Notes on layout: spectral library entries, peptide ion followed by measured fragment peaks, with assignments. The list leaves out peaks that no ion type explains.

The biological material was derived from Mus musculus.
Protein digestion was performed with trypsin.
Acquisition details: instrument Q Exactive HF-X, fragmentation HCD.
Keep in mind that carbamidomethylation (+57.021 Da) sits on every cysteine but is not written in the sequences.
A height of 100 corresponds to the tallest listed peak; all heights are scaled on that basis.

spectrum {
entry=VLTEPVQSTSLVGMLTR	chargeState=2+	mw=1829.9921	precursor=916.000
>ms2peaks
101.072;6 = imm. Q
169.134;19 = internal PV-CO
173.129;6 = internal SL-CO
175.119;11 = y1
185.165;32 = a2
197.129;21 = internal PV
201.123;9 = internal SL
203.103;6 = internal TE-CO
213.088;9 = internal TE-H2O
213.160;45 = b2
215.140;8 = internal LT
231.098;16 = internal TE
276.166;7 = y2
296.197;30 = b3-H2O
314.208;25 = b3
325.187;24 = internal PVQ
326.170;8 = internal EPV
389.250;11 = y3
415.257;5 = a4
425.241;27 = b4-H2O
443.251;11 = b4
577.313;42 = y5
587.815;6 = y11-H2O^2+
676.384;18 = y6
694.882;56 = y13^2+
789.471;10 = y7
876.500;21 = y8
906.997;6 = prec-H2O^2+
977.548;25 = y9
1064.578;48 = y10
1175.606;7 = y11-NH3
1192.638;41 = y11
1291.709;11 = y12
1388.760;100 = y13
1517.792;5 = y14
1618.863;7 = y15
}
Estimated probability: 99%

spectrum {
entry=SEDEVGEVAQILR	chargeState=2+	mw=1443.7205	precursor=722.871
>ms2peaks
102.056;7 = imm. E
175.119;17 = y1
189.087;16 = a2
217.082;25 = b2
245.077;25 = internal ED
288.203;8 = y2
332.109;24 = b3
344.146;11 = internal DEV
401.289;5 = y3
443.144;8 = b4-H2O
461.152;28 = b4
529.349;7 = y4
600.383;27 = y5
699.453;20 = y6
828.495;12 = y7
885.516;100 = y8
984.588;27 = y9
1113.629;7 = y10
1228.655;13 = y11
}
Estimated probability: 99%

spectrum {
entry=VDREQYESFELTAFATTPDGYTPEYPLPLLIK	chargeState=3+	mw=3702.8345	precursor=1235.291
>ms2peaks
120.081;22 = imm. F
129.102;9 = y1-H2O
147.113;10 = y1
227.102;8 = internal PE
260.196;9 = y2
270.110;12 = internal PDG
302.150;10 = internal TAF-H2O
320.162;8 = internal TAF
324.228;9 = internal LPL
373.280;11 = y3
433.174;10 = internal PDGY
534.221;20 = internal PDGYT
583.418;45 = y5
591.863;12 = y10^2+
600.302;12 = internal PEYPL
642.286;16 = b10^2+
698.818;12 = b11^2+
740.339;36 = b12-H2O^2+
749.353;17 = b12^2+
775.862;33 = b13-H2O^2+
776.366;37 = b13-NH3^2+
784.863;13 = b13^2+
791.370;12 = b6
793.555;49 = y7
858.472;39 = y15^2+
858.970;48 = y15^2+ isotope
908.993;9 = y16^2+
920.418;20 = b7
956.617;14 = y8
985.954;21 = b17-H2O^2+
986.468;24 = b17-NH3^2+
1007.449;10 = b8
1154.518;18 = b9
1182.714;100 = y10
1283.762;24 = y11
1396.629;20 = b11
1497.663;9 = b12
1503.828;10 = y13
1568.709;22 = b13
1715.932;57 = y15
}
Estimated probability: 99%

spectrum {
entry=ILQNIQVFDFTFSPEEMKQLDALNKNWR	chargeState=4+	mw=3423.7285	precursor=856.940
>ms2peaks
101.072;30 = imm. Q
120.081;94 = imm. F
175.119;18 = y1
199.181;51 = a2
227.175;24 = b2
355.233;20 = b3
356.192;34 = internal LQN
469.279;26 = b4
582.360;21 = b5
624.648;22 = y15^3+
693.385;15 = y11^2+
901.496;21 = y7
936.480;100 = y15^2+
979.992;74 = y16^2+
1053.521;67 = y17^2+
1104.046;42 = y18^2+
1177.584;26 = y19^2+
1235.085;22 = y20^2+
1308.634;40 = y21^2+
}
Estimated probability: 99%